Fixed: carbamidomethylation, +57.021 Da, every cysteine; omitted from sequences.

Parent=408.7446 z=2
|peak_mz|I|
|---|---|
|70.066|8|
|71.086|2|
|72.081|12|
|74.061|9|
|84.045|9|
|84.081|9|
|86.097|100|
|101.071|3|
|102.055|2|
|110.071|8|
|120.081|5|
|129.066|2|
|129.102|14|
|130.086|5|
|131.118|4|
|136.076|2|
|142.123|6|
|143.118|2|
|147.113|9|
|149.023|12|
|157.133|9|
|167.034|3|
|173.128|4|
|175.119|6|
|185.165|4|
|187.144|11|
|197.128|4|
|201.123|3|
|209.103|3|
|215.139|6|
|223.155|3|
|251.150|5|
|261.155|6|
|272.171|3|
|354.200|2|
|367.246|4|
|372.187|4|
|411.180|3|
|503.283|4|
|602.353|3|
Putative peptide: ITVIENK (very strong)
Modifications: none
Bonds covered: 4 of 6
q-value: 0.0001
Protein's organism: Aliivibrio salmonicida
Observed mass: 815.475 Da
Residues whose order the peaks leave open: I1-T2, I4-E5
Matched peaks:
- 86.097: immonium L/I
- 129.102: y1-H2O+
- 72.081: immonium V
- 187.144: a2+
- 74.061: immonium T
- 84.081: immonium K-NH3
- 147.113: y1+
- 84.045: immonium E-H2O
- 261.155: y2+
- 215.139: b2+
- 130.086: y1-NH3+
- 197.128: b2-H2O+
- 173.128: internal-TV-CO
- 503.283: y4+
- 372.187: y3-H2O+
- 602.353: y5+
- 201.123: internal-TV
- 102.055: immonium E

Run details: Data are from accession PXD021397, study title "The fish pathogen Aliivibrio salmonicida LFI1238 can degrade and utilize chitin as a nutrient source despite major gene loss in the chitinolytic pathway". Biological source: Aliivibrio salmonicida LFI1238. Recorded for this sample: strain: LFI1238; medium: minimal medium with 1% beta-chitin as sole carbon source; time: mid-exponential phase. The peptides result from digestion with trypsin. How were the spectra acquired? On Q Exactive, using HCD.